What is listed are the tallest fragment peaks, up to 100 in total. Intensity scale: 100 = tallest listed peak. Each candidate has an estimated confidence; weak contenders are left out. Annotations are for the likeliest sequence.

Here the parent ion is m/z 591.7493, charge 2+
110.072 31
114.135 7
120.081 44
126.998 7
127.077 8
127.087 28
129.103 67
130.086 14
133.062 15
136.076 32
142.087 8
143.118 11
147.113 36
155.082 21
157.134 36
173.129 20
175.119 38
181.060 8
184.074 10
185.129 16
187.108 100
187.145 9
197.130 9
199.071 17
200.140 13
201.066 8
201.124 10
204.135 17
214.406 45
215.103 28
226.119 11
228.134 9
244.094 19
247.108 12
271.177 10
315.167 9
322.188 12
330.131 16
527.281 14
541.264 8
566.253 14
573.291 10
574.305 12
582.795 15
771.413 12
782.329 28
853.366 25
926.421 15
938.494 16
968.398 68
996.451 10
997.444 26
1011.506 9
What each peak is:
y1 175.119
y2 322.188
y4 566.253
y6 782.329
y7 853.366
y8 968.398
b2 215.103
b3 330.131
a2 187.108
imm F 120.081
Candidate: DVDATDDEFR, 99%
Precursor mass error: +0.3 ppm | Share of listed intensity explained: 34% | Cleavages seen: 6 of 9 | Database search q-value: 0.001 | Protein: 5'-3' exoribonuclease (xrn2, A0A0R4ISJ3) | Protein's organism: Danio rerio | Observed mass: 1181.484 Da | Peptide ends: one end was not made by the enzyme | Residues whose order the peaks leave open: D1-V2, T5-D6, D7-E8

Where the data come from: Species sampled: Danio rerio. Experimental condition: material: gastrointestinal tract. Digested with trypsin. Spectra were recorded on Q Exactive HF using HCD fragmentation.